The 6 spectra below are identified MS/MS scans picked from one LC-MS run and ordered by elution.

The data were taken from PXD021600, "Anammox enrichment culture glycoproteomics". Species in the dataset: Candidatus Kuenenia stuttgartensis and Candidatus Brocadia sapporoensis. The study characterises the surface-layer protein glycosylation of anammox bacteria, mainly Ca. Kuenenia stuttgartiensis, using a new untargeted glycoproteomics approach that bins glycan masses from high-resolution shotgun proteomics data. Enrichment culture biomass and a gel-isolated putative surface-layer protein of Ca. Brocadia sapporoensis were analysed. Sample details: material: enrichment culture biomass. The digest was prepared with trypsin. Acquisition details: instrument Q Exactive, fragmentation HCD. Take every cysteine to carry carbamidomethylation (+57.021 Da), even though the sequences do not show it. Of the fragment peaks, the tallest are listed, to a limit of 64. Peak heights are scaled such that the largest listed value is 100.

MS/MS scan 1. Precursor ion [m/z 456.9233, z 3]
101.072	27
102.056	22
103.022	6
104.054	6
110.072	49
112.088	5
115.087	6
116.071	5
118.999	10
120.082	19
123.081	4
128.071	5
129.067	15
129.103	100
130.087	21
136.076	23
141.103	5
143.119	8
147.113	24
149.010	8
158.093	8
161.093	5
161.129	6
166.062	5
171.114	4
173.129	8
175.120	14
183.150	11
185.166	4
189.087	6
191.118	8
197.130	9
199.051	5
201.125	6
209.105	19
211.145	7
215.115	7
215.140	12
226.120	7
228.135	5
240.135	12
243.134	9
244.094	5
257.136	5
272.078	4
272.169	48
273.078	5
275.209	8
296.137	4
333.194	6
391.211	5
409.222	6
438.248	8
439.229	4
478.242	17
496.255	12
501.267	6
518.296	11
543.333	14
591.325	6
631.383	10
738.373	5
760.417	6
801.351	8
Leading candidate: HASISLEINEKK (99%)
PTMs: none
Error: +5.2 ppm
Bonds covered: 9 of 11
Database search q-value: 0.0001
Species: Kuenenia stuttgartiensis
Ion assignments: 147.11 [y1] | 275.21 [y2] | 518.30 [y4] | 631.38 [y5] | 760.42 [y6] | 209.11 [b2] | 296.14 [b3] | 409.22 [b4] | 496.26 [b5] | 129.10 [y1-H2O] | 130.09 [y1-NH3] | 501.27 [y4-NH3] | 391.21 [b4-H2O] | 478.24 [b5-H2O] | 591.33 [b6-H2O] | 102.06 [immonium E] | 110.07 [immonium H]

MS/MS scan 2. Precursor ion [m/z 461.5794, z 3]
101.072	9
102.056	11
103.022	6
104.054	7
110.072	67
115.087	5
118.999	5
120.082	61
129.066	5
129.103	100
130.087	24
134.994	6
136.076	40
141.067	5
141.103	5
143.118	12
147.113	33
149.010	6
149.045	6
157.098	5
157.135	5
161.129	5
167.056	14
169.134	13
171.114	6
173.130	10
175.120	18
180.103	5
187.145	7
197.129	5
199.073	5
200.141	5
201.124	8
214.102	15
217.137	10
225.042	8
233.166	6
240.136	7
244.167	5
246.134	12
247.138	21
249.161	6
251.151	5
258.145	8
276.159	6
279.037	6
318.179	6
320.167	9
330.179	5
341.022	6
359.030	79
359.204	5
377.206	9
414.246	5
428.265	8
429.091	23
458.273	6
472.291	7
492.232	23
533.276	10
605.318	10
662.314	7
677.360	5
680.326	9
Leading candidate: KFTVSNTIDTEK (99%)
PTMs: none
Error: +5.4 ppm
Bonds covered: 6 of 11
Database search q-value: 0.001
Species: Kuenenia stuttgartiensis
Ion assignments: 147.11 [y1] | 276.16 [y2] | 377.21 [y3] | 492.23 [y4] | 605.32 [y5] | 677.36 [b6] | 129.10 [y1-H2O] | 130.09 [y1-NH3] | 258.15 [y2-H2O] | 180.10 [y3-H2O²⁺] | 458.27 [b4-H2O] | 330.18 [b6-H2O²⁺] | 102.06 [immonium E] | 120.08 [immonium F]

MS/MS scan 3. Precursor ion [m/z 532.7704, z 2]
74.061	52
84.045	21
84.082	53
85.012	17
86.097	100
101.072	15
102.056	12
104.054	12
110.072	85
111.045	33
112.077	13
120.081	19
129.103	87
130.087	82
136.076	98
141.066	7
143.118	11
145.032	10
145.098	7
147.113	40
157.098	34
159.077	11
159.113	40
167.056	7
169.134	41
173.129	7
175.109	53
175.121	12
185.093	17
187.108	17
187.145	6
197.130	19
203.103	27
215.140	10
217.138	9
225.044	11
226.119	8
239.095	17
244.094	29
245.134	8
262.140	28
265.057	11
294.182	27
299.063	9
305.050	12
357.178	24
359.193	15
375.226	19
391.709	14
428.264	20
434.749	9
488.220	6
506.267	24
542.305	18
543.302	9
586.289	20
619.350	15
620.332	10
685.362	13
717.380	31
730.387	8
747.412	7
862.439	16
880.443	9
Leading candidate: TTDQIMLDK (99%)
PTMs: none
Error: +4.0 ppm
Bonds covered: 7 of 8
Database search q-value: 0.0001
Species: Kuenenia stuttgartiensis
Ion assignments: 147.11 [y1] | 262.14 [y2] | 375.23 [y3] | 506.27 [y4] | 619.35 [y5] | 747.41 [y6] | 862.44 [y7] | 203.10 [b2] | 129.10 [y1-H2O] | 130.09 [y1-NH3] | 730.39 [y6-NH3] | 185.09 [b2-H2O] | 74.06 [a1] | 175.11 [a2] | 357.18 [DQI internal] | 488.22 [DQIM internal] | 84.05 [immonium Q-NH3] | 84.08 [immonium K-NH3] | 86.10 [immonium L/I] | 101.07 [immonium Q] | 104.05 [immonium M]

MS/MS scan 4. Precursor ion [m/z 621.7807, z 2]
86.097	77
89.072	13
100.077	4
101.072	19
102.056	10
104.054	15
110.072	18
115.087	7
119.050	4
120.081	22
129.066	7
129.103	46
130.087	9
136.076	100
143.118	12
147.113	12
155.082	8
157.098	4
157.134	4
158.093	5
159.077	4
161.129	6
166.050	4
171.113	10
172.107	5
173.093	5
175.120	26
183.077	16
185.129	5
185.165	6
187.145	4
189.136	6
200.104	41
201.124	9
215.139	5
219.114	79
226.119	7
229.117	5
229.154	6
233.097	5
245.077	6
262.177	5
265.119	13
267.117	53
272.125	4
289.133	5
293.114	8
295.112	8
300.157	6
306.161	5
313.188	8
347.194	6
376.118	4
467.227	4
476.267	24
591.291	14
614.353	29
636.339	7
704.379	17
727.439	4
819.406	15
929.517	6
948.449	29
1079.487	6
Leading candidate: YMEDIDAVMR (99%)
PTMs: none
Error: +3.9 ppm
Bonds covered: 8 of 9
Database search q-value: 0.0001
Species: Kuenenia stuttgartiensis
Ion assignments: 175.12 [y1] | 306.16 [y2] | 476.27 [y4] | 591.29 [y5] | 704.38 [y6] | 819.41 [y7] | 948.45 [y8] | 1079.49 [y9] | 295.11 [b2] | 158.09 [y1-NH3] | 289.13 [y2-NH3] | 267.12 [a2] | 143.12 [AV-CO internal] | 171.11 [AV internal] | 201.12 [DI-CO internal] | 229.12 [DI internal] | 245.08 [ED internal] | 300.16 [IDA internal] | 376.12 [MED internal] | 86.10 [immonium L/I] | 102.06 [immonium E] | 104.05 [immonium M] | 136.08 [immonium Y]

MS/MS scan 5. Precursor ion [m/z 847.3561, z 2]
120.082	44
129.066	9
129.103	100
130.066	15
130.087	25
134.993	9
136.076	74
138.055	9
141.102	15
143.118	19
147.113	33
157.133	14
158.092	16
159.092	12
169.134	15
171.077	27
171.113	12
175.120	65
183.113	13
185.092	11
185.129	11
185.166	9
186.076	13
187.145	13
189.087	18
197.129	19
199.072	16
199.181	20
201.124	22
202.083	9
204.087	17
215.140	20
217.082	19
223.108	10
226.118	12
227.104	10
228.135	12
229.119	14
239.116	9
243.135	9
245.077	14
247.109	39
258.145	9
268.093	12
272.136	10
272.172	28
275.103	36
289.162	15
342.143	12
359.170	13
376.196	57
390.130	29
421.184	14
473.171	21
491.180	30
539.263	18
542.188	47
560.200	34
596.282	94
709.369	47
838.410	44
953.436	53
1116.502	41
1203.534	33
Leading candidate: (-17.03)-QYDTSYDELGYSNR (99%)
PTMs: cyclisation to pyroglutamate on the N-terminus
Error: +4.3 ppm
Bonds covered: 12 of 13
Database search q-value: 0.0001
Ion assignments: 175.12 [y1] | 289.16 [y2] | 376.20 [y3] | 539.26 [y4] | 596.28 [y5] | 709.37 [y6] | 838.41 [y7] | 953.44 [y8] | 1116.50 [y9] | 1203.53 [y10] | 275.10 [b2] | 390.13 [b3] | 491.18 [b4] | 158.09 [y1-NH3] | 272.14 [y2-NH3] | 359.17 [y3-NH3] | 473.17 [b4-H2O] | 560.20 [b5-H2O] | 247.11 [a2] | 143.12 [LG-CO internal] | 171.08 [TS-H2O internal] | 171.11 [LG internal] | 189.09 [TS internal] | 199.07 [DT-H2O internal] | 202.08 [SN internal] | 215.14 [EL-CO internal] | 217.08 [DT internal] | 243.14 [EL internal] | 245.08 [DE internal] | 136.08 [immonium Y]

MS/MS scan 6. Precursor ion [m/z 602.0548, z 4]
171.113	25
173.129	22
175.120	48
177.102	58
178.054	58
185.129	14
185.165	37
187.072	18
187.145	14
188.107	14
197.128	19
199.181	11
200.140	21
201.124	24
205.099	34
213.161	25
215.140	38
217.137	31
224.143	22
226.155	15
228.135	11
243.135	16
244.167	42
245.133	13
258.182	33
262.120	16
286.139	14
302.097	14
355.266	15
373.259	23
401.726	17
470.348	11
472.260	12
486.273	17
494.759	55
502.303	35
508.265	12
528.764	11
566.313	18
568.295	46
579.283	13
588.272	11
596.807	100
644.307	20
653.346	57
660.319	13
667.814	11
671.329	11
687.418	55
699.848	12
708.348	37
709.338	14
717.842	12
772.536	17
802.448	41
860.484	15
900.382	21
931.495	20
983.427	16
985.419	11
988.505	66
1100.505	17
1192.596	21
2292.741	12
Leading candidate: KFTMYNDTVIGFGEDGKEVVR (99%)
PTMs: none
Error: +7.0 ppm
Bonds covered: 13 of 20
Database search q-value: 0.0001
Species: Kuenenia stuttgartiensis
Ion assignments: 175.12 [y1] | 373.26 [y3] | 502.30 [y4] | 687.42 [y6] | 802.45 [y7] | 401.73 [y7²⁺] | 931.50 [y8] | 988.51 [y9] | 494.76 [y9²⁺] | 568.30 [y10²⁺] | 1192.60 [y11] | 596.81 [y11²⁺] | 653.35 [y12²⁺] | 508.27 [b4] | 671.33 [b5] | 900.38 [b7] | 1100.51 [b9] | 709.34 [b12²⁺] | 983.43 [b8-H2O] | 171.11 [IG internal] | 173.13 [TV-CO internal] | 177.10 [GF-CO internal] | 185.17 [VI-CO internal] | 187.07 [GE internal] | 201.12 [TV internal] | 205.10 [GF internal] | 213.16 [VI internal] | 262.12 [GFG internal]